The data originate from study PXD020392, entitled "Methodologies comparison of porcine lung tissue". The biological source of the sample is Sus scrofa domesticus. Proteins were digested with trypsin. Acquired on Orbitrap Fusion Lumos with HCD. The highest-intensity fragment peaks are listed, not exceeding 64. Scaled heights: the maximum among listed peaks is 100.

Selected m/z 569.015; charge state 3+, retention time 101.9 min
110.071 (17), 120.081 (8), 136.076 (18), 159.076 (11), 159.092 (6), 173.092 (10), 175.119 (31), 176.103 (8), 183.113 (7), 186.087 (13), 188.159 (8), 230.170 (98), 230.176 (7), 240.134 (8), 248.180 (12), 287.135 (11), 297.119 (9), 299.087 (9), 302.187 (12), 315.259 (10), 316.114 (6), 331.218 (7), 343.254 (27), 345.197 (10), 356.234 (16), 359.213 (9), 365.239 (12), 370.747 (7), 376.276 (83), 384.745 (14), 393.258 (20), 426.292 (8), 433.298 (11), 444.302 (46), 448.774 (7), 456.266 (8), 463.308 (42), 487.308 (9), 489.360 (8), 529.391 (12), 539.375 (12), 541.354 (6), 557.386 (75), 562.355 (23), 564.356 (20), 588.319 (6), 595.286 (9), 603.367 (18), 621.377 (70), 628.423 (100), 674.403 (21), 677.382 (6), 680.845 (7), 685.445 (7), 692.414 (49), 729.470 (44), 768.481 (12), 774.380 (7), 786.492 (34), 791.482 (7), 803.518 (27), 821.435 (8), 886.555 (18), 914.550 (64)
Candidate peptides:
* [TMT6plex]-ITIATGQVAGTSK[TMT6plex]	0.99
Modifications: a TMT 6/10/11-plex tag on the N-terminus and a TMT 6/10/11-plex tag on K13
Formula: C69[13C]8H135N17[15N]2O23
Calculated mass: 1704.0187 Da
Matched intensity: 70%
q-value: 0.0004
Marked peaks: 159.076 [int. TG]; 173.092 [int. AT]; 186.087 [int. GQ]; 230.170 [intact tag]; 287.135 [int. TGQ]; 302.187 [y4-H2O++]; 315.259 [a1]; 343.254 [b1]; 376.276 [y1]; 426.292 [b2-H2O]; 444.302 [b2]; 463.308 [y2]; 529.391 [a3]; 539.375 [b3-H2O]; 557.386 [b3]; 564.356 [y3]; 603.367 [y4-H2O]; 621.377 [y4]; 628.423 [b4]; 674.403 [y5-H2O]; 692.414 [y5]; 729.470 [b5]; 768.481 [b6-H2O]; 786.492 [b6]; 791.482 [y6]; 886.555 [a7]; 914.550 [b7]